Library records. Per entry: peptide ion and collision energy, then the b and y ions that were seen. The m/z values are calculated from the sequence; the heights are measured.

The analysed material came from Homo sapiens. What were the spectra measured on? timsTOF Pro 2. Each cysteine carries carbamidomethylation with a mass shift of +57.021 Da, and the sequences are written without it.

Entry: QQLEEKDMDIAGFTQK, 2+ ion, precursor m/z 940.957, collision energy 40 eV
370.2085 80 b3
523.2875 97 y4
580.3090 96 y5
764.4301 100 y7
871.4156 70 b7
879.4570 95 y8
1117.4830 27 b9
1125.5245 66 y10
1606.7417 57 b14

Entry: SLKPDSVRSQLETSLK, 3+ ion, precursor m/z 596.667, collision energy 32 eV
260.1969 5 y2
329.2183 5 b3
347.2289 4 y3
426.2711 4 b4
442.2534 8 b8^2+
448.2766 8 y4
531.3011 10 y9^2+
541.2980 8 b5
577.3192 5 y5
580.8353 9 y10^2+
624.3513 16 y11^2+
670.8621 5 b12^2+
681.8648 5 y12^2+
690.4033 5 y6
721.3859 14 b13^2+
730.3912 100 y13^2+
764.9019 4 b14^2+
794.4387 28 y14^2+
818.4618 9 y7
821.4440 4 b15^2+
883.4996 2 b8
905.4938 5 y8
1098.5902 1 b10

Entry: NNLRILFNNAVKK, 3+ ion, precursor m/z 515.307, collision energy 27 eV
229.0931 21 b2
275.2078 57 y2
306.1848 43 b5^2+
362.7269 49 b6^2+
374.2762 33 y3
410.7374 38 y7^2+
436.2610 43 b7^2+
445.3133 41 y4
467.2794 44 y8^2+
493.2825 9 b8^2+
498.2783 33 b4
550.3040 38 b9^2+
559.3562 55 y5
585.8226 21 b10^2+
601.8720 70 y10^2+
611.3624 74 b5
658.4141 44 y11^2+
673.3992 91 y6
699.4042 35 b12^2+
715.4355 100 y12^2+
724.4464 71 b6
820.4676 37 y7
871.5148 21 b7
933.5516 50 y8
985.5578 22 b8

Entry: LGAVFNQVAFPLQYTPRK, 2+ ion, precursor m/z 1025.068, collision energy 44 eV
242.1499 67 b3
341.2183 15 b4
400.2667 44 y3
488.2867 64 b5
501.3144 100 y4
730.3882 55 b7
792.4363 52 y6
829.4567 44 b8
900.4938 69 b9
1002.5731 29 y8
1047.5621 33 b10
1149.6415 53 y9
1220.6786 38 y10
1319.7471 48 y11

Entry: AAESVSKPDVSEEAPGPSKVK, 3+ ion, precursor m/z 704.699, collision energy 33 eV
356.7213 73 y7^2+
359.1561 34 b4
456.7611 23 y9^2+
458.2245 60 b5
521.2824 84 y10^2+
712.4352 94 y7
720.3724 86 y14^2+
749.3570 44 b15^2+
777.8677 24 b16^2+
783.4723 78 y8
784.4199 64 y15^2+
827.9360 55 y16^2+
877.4702 78 y17^2+
885.4312 100 b9
912.5149 52 y9
920.9862 58 y18^2+
984.4996 61 b10
985.5074 32 y19^2+
1041.5575 55 y10
1071.5317 29 b11
1128.5895 74 y11
1329.6168 41 b13
1439.7377 15 y14

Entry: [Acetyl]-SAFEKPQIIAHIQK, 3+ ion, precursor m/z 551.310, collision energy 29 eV
263.1608 29 y4^2+
298.6794 27 y5^2+
348.1554 15 b3
355.2214 6 y6^2+
388.2554 18 y3
411.7634 21 y7^2+
475.7927 31 y8^2+
477.1980 21 b4
524.3191 37 y9^2+
525.3143 33 y4
528.7899 33 b9^2+
564.3084 19 b10^2+
588.3666 49 y10^2+
596.3515 64 y5
652.8879 100 y11^2+
709.4355 49 y6
726.4221 66 y12^2+
753.4092 41 b13^2+
761.9407 38 y13^2+
822.5196 22 y7
830.4043 31 b7
943.4883 14 b8
950.5782 15 y8
1047.6310 22 y9
1056.5724 15 b9
1127.6095 11 b10
1175.7260 18 y10

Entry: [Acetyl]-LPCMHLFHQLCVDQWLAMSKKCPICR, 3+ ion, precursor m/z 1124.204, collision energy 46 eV
417.2097 52 y6^2+
590.2934 88 y9^2+
625.8120 76 y10^2+
682.3540 64 y11^2+
789.8726 100 b12^2+
1048.5391 73 y8
1078.4961 88 b8
1179.5795 67 y9
1250.6166 57 y10